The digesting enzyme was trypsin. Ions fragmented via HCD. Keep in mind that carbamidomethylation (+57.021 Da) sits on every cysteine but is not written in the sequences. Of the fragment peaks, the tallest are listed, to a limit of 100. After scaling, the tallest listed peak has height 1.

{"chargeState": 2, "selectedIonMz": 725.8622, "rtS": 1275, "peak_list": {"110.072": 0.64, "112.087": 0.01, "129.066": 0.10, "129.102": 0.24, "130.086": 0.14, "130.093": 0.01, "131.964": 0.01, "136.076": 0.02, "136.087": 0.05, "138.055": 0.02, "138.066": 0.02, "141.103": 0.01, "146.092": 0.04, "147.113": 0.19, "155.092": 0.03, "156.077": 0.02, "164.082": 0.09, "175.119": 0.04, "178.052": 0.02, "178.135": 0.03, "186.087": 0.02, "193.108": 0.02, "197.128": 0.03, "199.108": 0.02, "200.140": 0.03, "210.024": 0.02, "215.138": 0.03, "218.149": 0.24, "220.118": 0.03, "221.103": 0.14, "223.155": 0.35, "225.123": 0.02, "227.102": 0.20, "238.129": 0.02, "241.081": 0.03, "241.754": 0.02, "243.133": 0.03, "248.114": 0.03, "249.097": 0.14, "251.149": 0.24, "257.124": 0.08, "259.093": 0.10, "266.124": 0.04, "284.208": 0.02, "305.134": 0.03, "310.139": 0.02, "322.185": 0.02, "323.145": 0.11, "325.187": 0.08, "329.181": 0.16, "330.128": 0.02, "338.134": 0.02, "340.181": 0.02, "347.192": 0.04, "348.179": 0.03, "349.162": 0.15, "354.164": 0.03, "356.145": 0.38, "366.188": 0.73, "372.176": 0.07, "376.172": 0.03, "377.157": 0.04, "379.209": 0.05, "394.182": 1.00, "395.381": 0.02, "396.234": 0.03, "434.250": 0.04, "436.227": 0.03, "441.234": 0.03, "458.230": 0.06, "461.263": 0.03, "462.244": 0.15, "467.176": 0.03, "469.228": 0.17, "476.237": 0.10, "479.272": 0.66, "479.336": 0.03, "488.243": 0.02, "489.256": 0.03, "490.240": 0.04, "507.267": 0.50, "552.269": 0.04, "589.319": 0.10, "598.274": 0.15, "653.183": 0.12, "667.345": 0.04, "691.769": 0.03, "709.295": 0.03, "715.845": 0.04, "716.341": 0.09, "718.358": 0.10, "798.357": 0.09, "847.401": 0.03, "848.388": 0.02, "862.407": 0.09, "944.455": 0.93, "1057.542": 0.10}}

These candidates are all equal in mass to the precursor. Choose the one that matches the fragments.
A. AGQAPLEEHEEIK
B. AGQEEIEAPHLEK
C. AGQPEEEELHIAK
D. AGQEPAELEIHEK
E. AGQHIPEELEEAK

Answer: E

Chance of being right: 99%
Marked peaks: 147.113 -> y1 +K, 218.149 -> y2 +A, 347.192 -> y3 +E, 476.237 -> y4 +E, 589.319 -> y5 +L, 718.358 -> y6 +E, 847.401 -> y7 +E, 944.455 -> y8 +P, 1057.542 -> y9 +I, 129.066 -> b2 +AG, 257.124 -> b3 +Q, 394.182 -> b4 +H, 507.267 -> b5 +I, 862.407 -> b8 +PEE, 488.243 -> b9^2 +L, 129.102 -> y1-H2O, 130.086 -> y1-NH3, 200.140 -> y2-H2O, 329.181 -> y3-H2O, 376.172 -> b4-H2O, 377.157 -> b4-NH3, 489.256 -> b5-H2O, 490.240 -> b5-NH3, 716.341 -> b7-NH3, 366.188 -> a4, 479.272 -> a5, 186.087 -> internal GQ, 199.108 -> internal PE-CO, 215.138 -> internal EL-CO, 223.155 -> internal HI-CO, 225.123 -> internal EL-H2O, 227.102 -> internal PE, 238.129 -> internal QH-CO, 241.081 -> internal EE-H2O, 243.133 -> internal EL, 251.149 -> internal HI, 259.093 -> internal EE, 266.124 -> internal QH, 323.145 -> internal GQH, 330.128 -> internal EEA, 338.134 -> internal PEE-H2O, 354.164 -> internal EEL-H2O, 356.145 -> internal PEE, 372.176 -> internal EEL, 379.209 -> internal QHI, 436.227 -> internal GQHI, 469.228 -> internal IPEE, 598.274 -> internal PEELE, 110.072 -> immonium H